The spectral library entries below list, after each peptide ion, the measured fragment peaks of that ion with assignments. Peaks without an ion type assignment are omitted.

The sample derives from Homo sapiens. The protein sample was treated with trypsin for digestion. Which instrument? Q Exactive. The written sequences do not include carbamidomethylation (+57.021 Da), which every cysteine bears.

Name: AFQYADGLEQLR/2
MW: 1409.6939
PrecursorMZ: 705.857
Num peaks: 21
101.071 90 Q immonium
102.055 9 E immonium
120.081 100 F immonium
136.076 51 Y immonium
143.118 6 internal GL-CO
171.112 6 internal GL
175.119 42 y1
191.118 70 a2
219.112 42 b2
264.134 11 internal QY-CO
276.135 12 internal FQ
292.129 6 internal QY
347.172 22 b3
416.263 10 y3
545.301 21 y4
587.797 21 y10-H2O++
588.295 25 y10-NH3++
715.413 78 y6
830.435 45 y7
901.470 72 y8
1064.539 72 y9
Certainty: 99%